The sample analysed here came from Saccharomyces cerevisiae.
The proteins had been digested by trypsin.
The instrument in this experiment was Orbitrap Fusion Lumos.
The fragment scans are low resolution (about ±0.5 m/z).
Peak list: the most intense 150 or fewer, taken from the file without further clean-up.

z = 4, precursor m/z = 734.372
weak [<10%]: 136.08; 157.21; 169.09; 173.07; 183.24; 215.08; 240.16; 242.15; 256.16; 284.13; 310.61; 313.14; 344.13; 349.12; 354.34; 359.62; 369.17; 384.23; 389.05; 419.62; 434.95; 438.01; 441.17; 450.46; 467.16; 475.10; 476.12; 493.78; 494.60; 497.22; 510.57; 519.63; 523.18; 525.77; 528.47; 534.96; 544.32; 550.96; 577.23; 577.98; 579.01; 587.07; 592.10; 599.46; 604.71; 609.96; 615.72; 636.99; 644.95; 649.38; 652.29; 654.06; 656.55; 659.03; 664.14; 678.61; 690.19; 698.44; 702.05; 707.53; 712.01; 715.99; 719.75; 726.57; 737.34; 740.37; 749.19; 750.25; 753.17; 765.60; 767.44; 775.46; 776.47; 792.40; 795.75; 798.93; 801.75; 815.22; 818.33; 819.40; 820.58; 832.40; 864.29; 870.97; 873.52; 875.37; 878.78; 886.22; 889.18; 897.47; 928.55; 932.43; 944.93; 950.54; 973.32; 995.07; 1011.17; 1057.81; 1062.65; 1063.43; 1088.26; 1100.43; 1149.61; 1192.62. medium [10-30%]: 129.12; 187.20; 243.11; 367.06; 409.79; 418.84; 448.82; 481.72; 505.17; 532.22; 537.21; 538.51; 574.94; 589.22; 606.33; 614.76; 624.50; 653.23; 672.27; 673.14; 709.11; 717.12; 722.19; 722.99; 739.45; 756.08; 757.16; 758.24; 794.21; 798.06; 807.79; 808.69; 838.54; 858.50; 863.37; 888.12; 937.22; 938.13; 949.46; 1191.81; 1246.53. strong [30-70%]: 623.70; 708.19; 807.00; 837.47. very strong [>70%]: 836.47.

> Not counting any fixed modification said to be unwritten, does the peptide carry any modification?
Yes. On the peptide: phosphorylation on S10.

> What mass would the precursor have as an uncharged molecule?
Computed: 2933.459 Da. Method: (m/z − 1.00728) × 4.

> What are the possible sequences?
- RQSIDHGVGS[+79.9663]EPVSTIEIIPSDSFRK (0.90)
- RQS[+79.9663]IDHGVGSEPVSTIEIIPSDSFRK (0.05)
Same sequence; the site is what is uncertain.

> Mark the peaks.
537.21: y(4) | 652.29: y(5) | 739.45: y(6) | 836.47: y(7) | 418.84: y(7)^2+ | 949.46: y(8) | 1062.65: y(9) | 1191.81: y(10) | 243.11: b(4)^2+ | 737.34: b(6) | 1246.53: b(11) | 672.27: b(12)^2+ | 937.22: b(17)^2+ | 574.94: b(11)-H3PO4^2+ | 807.00: b(15)-H2O^2+ | 888.12: b(17)-H3PO4^2+ | 129.12: a(1) or y(1)-H2O | 623.70: b(11)^2+ or b(12)-H3PO4^2+ | 794.21: b(7) or b(22)-H2O^3+ | 740.37: y(6) isotope | 837.47: y(7) isotope | 1192.62: y(10) isotope

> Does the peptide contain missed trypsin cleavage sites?
Total missed: 2 (after R1 and R25).